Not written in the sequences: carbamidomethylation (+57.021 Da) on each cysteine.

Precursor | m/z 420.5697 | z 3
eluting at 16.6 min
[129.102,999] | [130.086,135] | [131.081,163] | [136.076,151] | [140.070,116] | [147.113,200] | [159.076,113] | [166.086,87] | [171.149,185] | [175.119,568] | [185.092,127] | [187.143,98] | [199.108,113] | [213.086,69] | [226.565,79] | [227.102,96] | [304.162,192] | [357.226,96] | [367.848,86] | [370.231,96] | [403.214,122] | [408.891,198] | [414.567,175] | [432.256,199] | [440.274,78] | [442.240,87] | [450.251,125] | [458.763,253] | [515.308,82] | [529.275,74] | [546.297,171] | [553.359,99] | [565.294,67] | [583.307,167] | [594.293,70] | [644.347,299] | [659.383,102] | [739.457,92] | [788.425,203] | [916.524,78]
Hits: {"ETIKELNKER": "99%"}
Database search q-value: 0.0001 | Source protein: Uncharacterized protein (Ferpe_0595, H9UB32) | Location: 29-38 | Protein's organism: Fervidobacterium pennivorans | Measured neutral mass: 1258.687 Da
Peak labels: 175.119 y1, 213.086 b2-H2O, 304.162 y2, 414.567 precursor-H2O+++, 432.256 y3, 450.251 y7-NH3++, 458.763 y7++, 515.308 y8++, 529.275 y4-NH3, 546.297 y4, 583.307 b5-H2O, 659.383 y5, 788.425 y6, 916.524 y7

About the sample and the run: The origin of the sample is Fervidobacterium pennivorans DSM 9078. Sample details: strain: DSM 9078; genome: CP003260. Digest: trypsin. These spectra were measured on Orbitrap Exploris 480.